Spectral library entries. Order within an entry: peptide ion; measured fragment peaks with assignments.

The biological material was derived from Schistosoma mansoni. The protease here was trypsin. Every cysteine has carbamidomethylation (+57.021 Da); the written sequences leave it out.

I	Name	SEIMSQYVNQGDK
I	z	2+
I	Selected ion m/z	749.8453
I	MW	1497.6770
# Ion m/z	intensity	assignment
104.0533	72	imm M
110.0713	54
120.0809	83
129.1019	187	y1-H2O
136.0756	117	imm Y
147.1129	172	y1
169.1337	83
171.0769	54
173.1284	60
175.1189	141
189.0866	293	a2
216.0982	121	SQ internal
217.0819	980	b2
217.1375	88
319.1617	168	y3
330.1658	603	b3
395.0148	86
395.0614	91
395.0997	102
395.1308	127
429.2117	55	y4-H2O
430.1926	94	y4-NH3
519.2754	63
544.2368	83	y5-NH3
561.2625	562	y5
582.2526	100
660.3302	370	y6
720.3296	72
823.3943	483	y7
925.4508	86
951.4546	153	y8
1010.4827	80
1021.4570	68	y9-NH3
1038.4822	1000	y9
1079.0024	68
1112.2305	75
1135.5063	70
1169.5193	647	y10
1231.8315	68
1317.8638	69
Certainty: 99%